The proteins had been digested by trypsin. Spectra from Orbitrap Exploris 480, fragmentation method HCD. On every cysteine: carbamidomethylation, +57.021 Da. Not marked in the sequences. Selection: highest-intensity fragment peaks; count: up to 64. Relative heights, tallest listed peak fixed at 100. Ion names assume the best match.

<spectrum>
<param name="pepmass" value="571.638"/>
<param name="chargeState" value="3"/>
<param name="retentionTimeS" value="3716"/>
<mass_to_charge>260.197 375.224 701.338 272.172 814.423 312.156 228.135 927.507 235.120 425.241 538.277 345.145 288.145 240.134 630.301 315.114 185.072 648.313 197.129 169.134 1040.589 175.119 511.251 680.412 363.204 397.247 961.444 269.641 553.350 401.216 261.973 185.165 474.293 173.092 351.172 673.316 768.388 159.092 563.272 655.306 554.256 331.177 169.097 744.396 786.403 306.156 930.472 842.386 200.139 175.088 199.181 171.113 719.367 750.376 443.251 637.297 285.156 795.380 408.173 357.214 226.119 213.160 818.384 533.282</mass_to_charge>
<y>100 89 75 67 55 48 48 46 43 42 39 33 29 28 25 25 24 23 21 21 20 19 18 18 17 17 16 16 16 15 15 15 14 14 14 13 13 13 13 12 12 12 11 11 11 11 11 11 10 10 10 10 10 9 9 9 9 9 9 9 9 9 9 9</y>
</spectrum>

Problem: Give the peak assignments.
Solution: y5 701.338, y2 272.172, y6 814.423, y7 927.507, y4 538.277, b2-H2O 240.134, y8 1040.589, y1 175.119, y4^2 269.641, y3 401.216, y5^2 351.172, b7 673.316, b8-H2O 768.388, b7-H2O 655.306, b8 786.403, GSVI internal 357.214

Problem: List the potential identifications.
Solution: EKGDGSVILIYHEPR
Conf.: almost certain
Next best: none found

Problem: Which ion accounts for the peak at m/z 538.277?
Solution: The peak at m/z 538.277 is assigned to y4, which represents the last 4 residues (HEPR), charge 1+.